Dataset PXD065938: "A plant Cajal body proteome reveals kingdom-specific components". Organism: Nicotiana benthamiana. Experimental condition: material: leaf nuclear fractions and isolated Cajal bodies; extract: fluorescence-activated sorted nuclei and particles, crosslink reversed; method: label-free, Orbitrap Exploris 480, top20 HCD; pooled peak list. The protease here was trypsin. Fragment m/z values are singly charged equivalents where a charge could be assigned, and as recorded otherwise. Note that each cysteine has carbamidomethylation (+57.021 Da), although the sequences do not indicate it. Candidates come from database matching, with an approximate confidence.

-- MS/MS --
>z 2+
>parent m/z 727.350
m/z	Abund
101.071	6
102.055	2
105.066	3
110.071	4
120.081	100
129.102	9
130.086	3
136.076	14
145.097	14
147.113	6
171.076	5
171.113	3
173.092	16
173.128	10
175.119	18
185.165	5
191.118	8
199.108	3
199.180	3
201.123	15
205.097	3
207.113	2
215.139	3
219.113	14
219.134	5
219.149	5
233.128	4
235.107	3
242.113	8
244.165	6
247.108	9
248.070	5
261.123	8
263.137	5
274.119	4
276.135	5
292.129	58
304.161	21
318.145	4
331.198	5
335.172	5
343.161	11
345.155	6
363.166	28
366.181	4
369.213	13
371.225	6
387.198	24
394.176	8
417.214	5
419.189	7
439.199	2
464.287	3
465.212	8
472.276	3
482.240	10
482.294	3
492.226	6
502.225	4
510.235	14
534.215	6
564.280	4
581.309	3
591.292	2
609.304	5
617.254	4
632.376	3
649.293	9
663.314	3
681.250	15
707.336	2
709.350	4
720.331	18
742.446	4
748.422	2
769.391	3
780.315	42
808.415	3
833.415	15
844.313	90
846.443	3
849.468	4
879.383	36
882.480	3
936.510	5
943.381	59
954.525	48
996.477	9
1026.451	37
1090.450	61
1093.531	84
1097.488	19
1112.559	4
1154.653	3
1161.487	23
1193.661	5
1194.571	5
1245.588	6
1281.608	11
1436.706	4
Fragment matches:
  120.08 F immonium
  1093.53 y9
  387.20 y3
  175.12 y1
  720.33 y6
  173.09 b2
  833.42 y7
  145.10 a2
  136.08 Y immonium
  1281.61 y11
  343.16 b4-H2O
  996.48 y8
  649.29 y5
  242.11 b3-H2O
  1194.57 y10
  417.21 y7++
  502.23 y4
  707.34 int. PYLAFD
Interpretation: TASTPYLAFDPDR - 99%
Modified residues: none
Explained intensity: 29%
Bonds covered: 10 of 12